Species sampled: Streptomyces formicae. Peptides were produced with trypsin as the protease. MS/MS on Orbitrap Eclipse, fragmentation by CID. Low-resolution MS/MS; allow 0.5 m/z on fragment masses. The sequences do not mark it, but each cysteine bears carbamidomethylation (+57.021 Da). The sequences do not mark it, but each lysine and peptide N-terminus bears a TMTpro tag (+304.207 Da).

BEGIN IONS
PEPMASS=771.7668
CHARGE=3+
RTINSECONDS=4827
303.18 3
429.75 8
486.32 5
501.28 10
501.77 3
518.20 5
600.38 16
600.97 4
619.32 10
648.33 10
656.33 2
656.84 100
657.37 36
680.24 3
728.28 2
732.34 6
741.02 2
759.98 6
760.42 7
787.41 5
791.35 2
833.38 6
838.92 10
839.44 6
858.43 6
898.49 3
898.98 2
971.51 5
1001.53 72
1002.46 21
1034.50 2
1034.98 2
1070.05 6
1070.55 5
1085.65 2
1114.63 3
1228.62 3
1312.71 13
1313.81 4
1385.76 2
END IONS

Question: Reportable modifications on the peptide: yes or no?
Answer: Negative.

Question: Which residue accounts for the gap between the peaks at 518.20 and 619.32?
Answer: The distance between the peaks is 101.12, which fits the residue mass of threonine (T), 101.05.

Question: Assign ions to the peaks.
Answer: y3 at 303.18, b7^2 at 429.75, y10^2 at 501.28, y5 at 518.20, b10^2 at 600.38, y6 at 619.32, b11-H2O^2 or b11-NH3^2 at 648.33, b5-H2O at 656.33, b11^2 at 656.84, y14^2 at 728.28, y7 at 732.34, b13^2 at 741.02, b6 at 787.41, y8 at 833.38, b15-H2O^2 at 838.92, b7 at 858.43, b16^2 at 898.49, b8 at 971.51, y10 at 1001.53, y10 iso1 at 1002.46, b19^2 at 1034.50, b20^2 at 1070.05, b9 at 1085.65, y11 at 1114.63, y12 at 1228.62, b11 at 1312.71, b11 iso1 at 1313.81

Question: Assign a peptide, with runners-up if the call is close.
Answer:
1. GGTGPIALNNLPATLTSQGAR (0.99)

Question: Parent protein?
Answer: Htaa domain-containing protein (KY5_2269c, A0A291Q726), residues 168 to 188.